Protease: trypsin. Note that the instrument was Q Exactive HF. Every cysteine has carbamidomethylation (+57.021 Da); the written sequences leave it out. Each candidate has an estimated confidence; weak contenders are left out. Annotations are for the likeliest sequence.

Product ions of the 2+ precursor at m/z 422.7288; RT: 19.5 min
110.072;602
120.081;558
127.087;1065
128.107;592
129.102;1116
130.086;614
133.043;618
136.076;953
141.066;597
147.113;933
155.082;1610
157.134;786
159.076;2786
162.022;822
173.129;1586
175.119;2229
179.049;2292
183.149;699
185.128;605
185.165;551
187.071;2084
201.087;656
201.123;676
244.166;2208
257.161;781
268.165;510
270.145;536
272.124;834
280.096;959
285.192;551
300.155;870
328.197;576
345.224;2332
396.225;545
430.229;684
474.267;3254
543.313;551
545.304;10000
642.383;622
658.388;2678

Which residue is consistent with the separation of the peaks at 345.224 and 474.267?
Between the peaks lies a gap of 129.043, matching glutamine (Q) with deamidation, for which the residue mass is 129.043.

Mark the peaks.
175.119  y1 +R
345.224  y3 +AV
474.267  y4 +Q[Deamidated]
545.304  y5 +A
658.388  y6 +I
187.071  b2 +DA
300.155  b3 +I
257.161  y2-17
328.197  y3-17
159.076  a2
157.134  int. AI-28
185.128  int. AI
201.087  int. AQ[Deamidated]
272.124  int. AQ[Deamidated]A

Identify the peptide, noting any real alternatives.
{"DAIAQ[Deamidated]AVR": "99%"}

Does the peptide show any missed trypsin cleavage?
None were missed.

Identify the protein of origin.
Transketolase (TKT, P29401), residues 610 to 617.